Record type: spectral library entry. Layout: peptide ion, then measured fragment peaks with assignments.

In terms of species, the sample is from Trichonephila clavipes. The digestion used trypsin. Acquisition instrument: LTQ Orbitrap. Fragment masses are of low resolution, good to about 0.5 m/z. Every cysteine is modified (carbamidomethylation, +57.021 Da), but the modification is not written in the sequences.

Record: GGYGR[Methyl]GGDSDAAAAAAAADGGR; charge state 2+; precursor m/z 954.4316
289.23 204 y(3)
404.27 132 y(4)
475.30 339 y(5)
477.39 107 a(5)
487.38 171
505.25 115 b(5)
544.41 219 b(6)-H2O or y(13)++
546.38 50 y(6)
586.25 57
601.30 199 b(7)-H2O
604.42 415
617.37 50 y(7)
658.25 186
675.44 711
688.58 64 y(8)
727.23 57
745.61 144
746.43 746
759.28 113 y(9)
787.53 95 y(18)++
806.93 43 y(19)-H2O++
816.13 246 y(19)++
817.44 815
842.27 42
860.41 102
878.23 179
888.55 752
897.59 141 y(20)++
913.42 80
931.34 290
936.76 217
945.44 146 p-H2O++
946.27 45
984.33 80
1002.45 427
1020.38 235
1030.53 367
1055.36 48
1073.56 380
1091.37 236
1126.51 87
1144.41 593
1162.40 340
1215.50 361
1232.04 54
1232.64 112
1233.47 456
1271.46 42 y(15)-H2O
1286.54 183
1289.39 242 y(15)
1290.57 100 y(15) M+1
1304.37 232
1345.78 93
1346.61 501 y(16)
1361.38 61
1385.67 61 y(17)-H2O
1403.71 999 y(17)
1415.46 204 b(17)-H2O
1433.61 284 b(17)
1486.63 112 b(18)-H2O
1504.69 106 b(18)
1516.78 75
1601.60 52 b(19)-H2O
1619.71 354 b(19)
Match probability: 0.85

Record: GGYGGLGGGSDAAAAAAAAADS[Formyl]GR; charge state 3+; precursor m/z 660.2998
232.26 22 y(2)
329.14 12
347.25 48 y(3)
444.20 56 y(4)-H2O
462.27 286 y(4)
505.23 27 b(6)
515.28 51 y(5)-H2O
533.20 318 y(5)
546.14 20 b(14)++
581.73 97 b(15)++
586.27 42 y(6)-H2O
604.36 223 y(6)
617.30 508 b(16)++
618.27 20
624.04 13
641.32 33
643.73 38
648.31 27 a(9)
650.17 35
675.29 150 y(7)
688.21 698 b(18)++
689.48 12
700.22 12
716.46 12
717.27 16
723.73 999 b(19)++
728.24 12
736.03 28
737.88 13
746.45 53 y(8)
750.54 15
751.83 19
759.33 816 b(20)++
760.40 12
787.77 18
816.93 58 b(21)++
874.21 20
902.71 33
903.47 11
1020.16 15
1091.21 17
1144.32 14
1162.53 24 b(15)
1457.05 14
Match probability: 0.90

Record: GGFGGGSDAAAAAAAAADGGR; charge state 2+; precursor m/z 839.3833
289.26 188 y(3)
404.35 134 y(4)
415.16 40 b(6)-H2O
475.29 255 y(5)
484.24 53
502.20 70 b(7)-H2O
516.26 24
546.30 596 y(6)
599.21 63 y(7)-H2O
617.34 588 y(7)
618.34 33 y(7) M+1
634.66 24
635.27 84 b(8)
640.35 22
660.10 23
670.50 57
688.38 836 y(8)
706.32 77 b(9)
708.75 63 y(18)++
741.27 96 y(9)-H2O
749.56 23
759.45 999 y(9)
760.39 29 y(9) M+1
777.09 167 b(10)
777.74 24
782.28 97 y(19)++
785.66 23
794.24 40
802.51 32
808.39 38
812.35 142 y(10)-H2O
820.41 43 a(11)
821.39 131
822.13 23
830.38 841
831.33 23
883.43 56 y(11)-H2O
901.49 958 y(11)
902.59 42 y(11) M+1
919.22 276 b(12)
954.46 33 y(12)-H2O
972.41 678 y(12)
973.56 36 y(12) M+1
990.32 382 b(13)
999.32 23
1025.34 36 y(13)-H2O
1043.50 438 y(13)
1044.56 62 y(13) M+1
1061.27 347 b(14)
1114.36 220 b(15)-H2O
1132.41 321 b(15)
1158.60 170 y(14)
1185.41 136 b(16)-H2O
1203.36 296 b(16)
1204.18 34 b(16) M+1
1245.61 93 y(15)
1256.17 48
1256.92 51
1274.41 147 b(17)
1302.66 88 y(16)
1359.32 44
1389.46 199 b(18)
1390.43 25 b(18) M+1
1446.35 24
Match probability: 0.99

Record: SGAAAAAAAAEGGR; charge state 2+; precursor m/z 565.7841
175.12 67 y(1)
216.03 40 b(3)
232.24 133 y(2)
242.21 33
254.17 28
269.24 32 b(4)-H2O
286.98 49 b(4)
289.17 783 y(3)
313.17 35
330.16 30 a(5)
340.16 149 b(5)-H2O
358.09 229 b(5)
374.24 116
378.20 78
384.11 42
395.21 35
400.39 76
411.26 383 b(6)-H2O
418.20 926 y(4)
429.13 328 b(6)
455.32 62
459.05 30
464.38 64
471.26 102 y(5)-H2O
482.14 296 b(7)-H2O
489.35 999 y(5)
500.27 531 b(7)
506.76 45
511.93 107
513.28 46
520.28 45
520.99 257
526.30 50
529.40 27
530.31 117
535.28 82
542.34 77 y(6)-H2O
543.27 110 y(6)-NH3 or a(8)
547.28 624
553.22 317 b(8)-H2O
555.40 28
557.59 46
560.35 553 y(6)
571.35 46 b(8)
613.22 46 y(7)-H2O
624.39 260 b(9)-H2O
631.34 897 y(7)
642.16 911 b(9)
684.49 29 y(8)-H2O
695.38 152 b(10)-H2O
702.35 704 y(8)
713.22 831 b(10)
771.31 29
773.48 576 y(9)
824.16 71
842.22 846 b(11)
844.51 207 y(10)
881.35 44 b(12)-H2O
899.17 221
915.63 55 y(11)
955.77 31
956.40 129 b(13)
994.64 53
1111.54 592
Match probability: 0.99

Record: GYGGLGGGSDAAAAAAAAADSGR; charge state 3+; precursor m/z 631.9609
232.20 40 y(2)
319.20 65 y(3)
416.27 96 y(4)-H2O
434.27 315 y(4)
435.42 26 y(4) M+1
487.43 87
505.23 453 y(5) or b(6)
506.33 26
544.36 29
553.39 69 b(14)++
558.27 65 y(6)-H2O
562.29 17 b(7)
576.32 278 y(6)
577.33 23 y(6) M+1
588.64 362 b(15)++
589.44 57
593.62 13
610.19 14
615.47 99 b(16)-H2O++
620.01 18
622.29 17
647.33 164 y(7)
650.86 15
659.85 702 b(17)++
666.85 12
672.18 14
686.29 58
695.29 999 y(17)++ or b(18)++
700.27 12
718.41 62 y(8)
721.56 11
730.61 725 b(19)++
731.34 80
752.03 13
771.47 11
780.41 16
788.22 42
789.42 19
831.34 11
831.98 268 b(21)++
850.92 12
860.50 12
1034.35 23 b(13)
1105.29 38
1176.37 39
1247.44 24 b(16)
Match probability: 0.99